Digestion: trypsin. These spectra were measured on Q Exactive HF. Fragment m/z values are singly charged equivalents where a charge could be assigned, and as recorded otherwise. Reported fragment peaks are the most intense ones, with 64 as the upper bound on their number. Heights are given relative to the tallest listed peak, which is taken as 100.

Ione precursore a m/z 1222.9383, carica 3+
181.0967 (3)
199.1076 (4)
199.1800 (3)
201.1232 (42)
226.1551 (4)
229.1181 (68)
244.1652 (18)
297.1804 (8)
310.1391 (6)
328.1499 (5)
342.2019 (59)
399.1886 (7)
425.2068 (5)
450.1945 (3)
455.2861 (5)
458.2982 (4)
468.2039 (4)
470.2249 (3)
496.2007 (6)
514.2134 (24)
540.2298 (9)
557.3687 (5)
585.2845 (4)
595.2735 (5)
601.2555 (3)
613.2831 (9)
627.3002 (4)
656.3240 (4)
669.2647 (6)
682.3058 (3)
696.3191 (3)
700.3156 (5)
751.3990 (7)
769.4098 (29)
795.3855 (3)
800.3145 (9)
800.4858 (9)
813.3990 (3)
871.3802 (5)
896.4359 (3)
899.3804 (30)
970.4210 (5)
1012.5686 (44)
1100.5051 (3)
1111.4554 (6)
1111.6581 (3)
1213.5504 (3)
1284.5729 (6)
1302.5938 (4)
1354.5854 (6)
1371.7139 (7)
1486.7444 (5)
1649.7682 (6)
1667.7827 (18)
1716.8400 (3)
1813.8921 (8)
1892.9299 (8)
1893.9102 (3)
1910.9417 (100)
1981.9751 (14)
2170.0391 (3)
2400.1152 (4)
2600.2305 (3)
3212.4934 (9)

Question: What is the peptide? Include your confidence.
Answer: DIILPTEADVSLTEGMAPPTEDEMVPDKDVTLPK
Probability: 99%
Close rivals: none

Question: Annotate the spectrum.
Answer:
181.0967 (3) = internal PT-18
199.1076 (4) = internal PT
199.1800 (3) = none
201.1232 (42) = a2
226.1551 (4) = y2-18
229.1181 (68) = b2
244.1652 (18) = y2
297.1804 (8) = none
310.1391 (6) = internal PTE-18
328.1499 (5) = internal PTE
342.2019 (59) = b3
399.1886 (7) = internal PTEA
425.2068 (5) = none
450.1945 (3) = none
455.2861 (5) = b4
458.2982 (4) = y4
468.2039 (4) = none
470.2249 (3) = none
496.2007 (6) = none
514.2134 (24) = internal PTEAD
540.2298 (9) = internal PPTED
557.3687 (5) = y5
585.2845 (4) = none
595.2735 (5) = none
601.2555 (3) = none
613.2831 (9) = internal PTEADV
627.3002 (4) = none
656.3240 (4) = internal PDKDVT
669.2647 (6) = none
682.3058 (3) = none
696.3191 (3) = none
700.3156 (5) = none
751.3990 (7) = none
769.4098 (29) = none
795.3855 (3) = none
800.3145 (9) = none
800.4858 (9) = y7
813.3990 (3) = none
871.3802 (5) = none
896.4359 (3) = none
899.3804 (30) = none
970.4210 (5) = none
1012.5686 (44) = y9
1100.5051 (3) = none
1111.4554 (6) = none
1111.6581 (3) = none
1213.5504 (3) = none
1284.5729 (6) = none
1302.5938 (4) = none
1354.5854 (6) = none
1371.7139 (7) = y12
1486.7444 (5) = y13
1649.7682 (6) = none
1667.7827 (18) = none
1716.8400 (3) = y15
1813.8921 (8) = y16
1892.9299 (8) = y17-18
1893.9102 (3) = y17-17
1910.9417 (100) = y17
1981.9751 (14) = y18
2170.0391 (3) = y20
2400.1152 (4) = y22
2600.2305 (3) = y24
3212.4934 (9) = y30